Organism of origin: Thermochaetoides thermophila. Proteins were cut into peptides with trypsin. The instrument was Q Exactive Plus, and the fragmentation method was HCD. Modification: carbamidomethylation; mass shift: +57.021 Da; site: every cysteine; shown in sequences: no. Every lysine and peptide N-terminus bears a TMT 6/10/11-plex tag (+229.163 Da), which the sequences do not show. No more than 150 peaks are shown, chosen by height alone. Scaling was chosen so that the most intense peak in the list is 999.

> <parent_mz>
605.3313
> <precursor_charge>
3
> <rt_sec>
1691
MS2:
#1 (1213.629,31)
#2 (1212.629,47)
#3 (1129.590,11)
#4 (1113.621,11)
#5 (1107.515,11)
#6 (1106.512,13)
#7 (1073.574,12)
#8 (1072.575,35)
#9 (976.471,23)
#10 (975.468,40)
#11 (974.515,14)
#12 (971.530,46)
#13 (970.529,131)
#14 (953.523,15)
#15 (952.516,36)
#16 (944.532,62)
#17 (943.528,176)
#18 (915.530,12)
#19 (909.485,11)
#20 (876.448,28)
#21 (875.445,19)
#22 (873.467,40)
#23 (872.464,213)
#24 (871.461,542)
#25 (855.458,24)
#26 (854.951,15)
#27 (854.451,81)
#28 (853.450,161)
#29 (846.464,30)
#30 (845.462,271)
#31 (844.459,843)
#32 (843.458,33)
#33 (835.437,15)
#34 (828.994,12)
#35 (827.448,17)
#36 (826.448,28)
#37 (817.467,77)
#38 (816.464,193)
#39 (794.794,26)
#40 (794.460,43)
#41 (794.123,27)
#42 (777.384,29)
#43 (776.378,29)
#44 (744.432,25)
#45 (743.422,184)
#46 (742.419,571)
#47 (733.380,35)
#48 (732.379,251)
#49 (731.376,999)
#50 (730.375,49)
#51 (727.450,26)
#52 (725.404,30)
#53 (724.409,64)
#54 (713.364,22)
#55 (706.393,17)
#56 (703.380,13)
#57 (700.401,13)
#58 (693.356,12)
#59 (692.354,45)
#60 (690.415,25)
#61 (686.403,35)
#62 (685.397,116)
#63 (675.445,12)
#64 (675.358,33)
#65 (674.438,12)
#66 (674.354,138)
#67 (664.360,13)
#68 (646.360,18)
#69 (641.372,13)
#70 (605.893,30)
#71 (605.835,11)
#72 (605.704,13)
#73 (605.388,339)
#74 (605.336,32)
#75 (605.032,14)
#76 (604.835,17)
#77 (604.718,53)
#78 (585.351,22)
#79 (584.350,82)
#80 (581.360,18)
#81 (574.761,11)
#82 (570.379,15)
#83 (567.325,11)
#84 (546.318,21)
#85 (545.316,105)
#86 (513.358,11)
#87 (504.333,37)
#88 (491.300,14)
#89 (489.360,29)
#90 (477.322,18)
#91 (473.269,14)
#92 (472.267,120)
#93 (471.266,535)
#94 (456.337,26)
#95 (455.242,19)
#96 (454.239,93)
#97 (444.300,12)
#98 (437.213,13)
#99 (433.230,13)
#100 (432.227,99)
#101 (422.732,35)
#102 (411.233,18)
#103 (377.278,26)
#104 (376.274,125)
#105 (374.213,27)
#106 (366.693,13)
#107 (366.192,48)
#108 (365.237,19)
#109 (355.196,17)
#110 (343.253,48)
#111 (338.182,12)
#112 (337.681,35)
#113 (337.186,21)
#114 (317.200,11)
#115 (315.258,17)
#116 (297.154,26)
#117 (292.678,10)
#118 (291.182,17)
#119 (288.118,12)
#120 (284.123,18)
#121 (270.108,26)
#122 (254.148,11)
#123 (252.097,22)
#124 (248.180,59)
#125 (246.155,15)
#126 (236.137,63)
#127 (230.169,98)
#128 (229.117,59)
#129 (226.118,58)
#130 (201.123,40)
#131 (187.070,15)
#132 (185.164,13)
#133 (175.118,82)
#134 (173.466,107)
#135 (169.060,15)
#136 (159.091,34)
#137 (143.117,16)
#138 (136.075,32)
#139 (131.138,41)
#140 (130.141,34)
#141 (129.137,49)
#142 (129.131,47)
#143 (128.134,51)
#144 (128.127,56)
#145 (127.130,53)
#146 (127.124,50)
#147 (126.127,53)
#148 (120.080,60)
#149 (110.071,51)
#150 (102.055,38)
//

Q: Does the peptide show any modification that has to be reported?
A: None to report.

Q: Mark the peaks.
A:
175.118	y1 +R
246.155	y2 +A
374.213	y3 +Q
471.266	y4 +P
236.137	y4^2
584.350	y5 +L
292.678	y5^2
685.397	y6 +T
742.419	y7 +G
871.461	y8 +E
970.529	y9 +V
317.200	b1 +S
432.227	b2 +D
545.316	b3 +I
674.354	b4 +E
731.376	b5 +G
844.459	b6 +L
943.528	b7 +V
1072.575	b8 +E
1129.590	b9 +G
454.239	y4-NH3
567.325	y5-NH3
724.409	y7-H2O
853.450	y8-H2O
952.516	y9-H2O
713.364	b5-H2O
826.448	b6-H2O
1212.629	b10-H2O
646.360	a4
703.380	a5
816.464	a6
915.530	a7
605.336	prec^3
169.060	internal EG-H2O
187.070	internal EG
201.123	internal DI-CO
226.118	internal PQ
229.117	internal DI
270.108	internal EGT-H2O
288.118	internal EGT
297.154	internal PQA
102.055	imm. E
230.169	intact tag
126.127	reporter ion
127.124	reporter ion
127.130	reporter ion
128.127	reporter ion
128.134	reporter ion
129.131	reporter ion
129.137	reporter ion
130.141	reporter ion
131.138	reporter ion
433.230	b2 13C
455.242	y4-NH3 13C
472.267	y4 13C
473.269	y4 13C2
546.318	b3 13C
585.351	y5 13C
675.358	b4 13C
686.403	y6 13C
732.379	b5 13C
733.380	b5 13C2
743.422	y7 13C
744.432	y7 13C2
817.467	a6 13C
827.448	b6-H2O 13C
845.462	b6 13C
846.464	b6 13C2
854.451	y8-H2O 13C
855.458	y8-H2O 13C2
872.464	y8 13C
873.467	y8 13C2
944.532	b7 13C
953.523	y9-H2O 13C
971.530	y9 13C
1073.574	b8 13C
1213.629	b10-H2O 13C

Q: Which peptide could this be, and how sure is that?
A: SDIEGLVEGTLPQAR [very high, 99%]
Another precursor seems to contribute: SICADVVYNAIK, 3+, precursor 604.34. Ions: y1 376.274, y2 489.360, y4 674.438, b5 776.378, b6 875.445, b7 974.515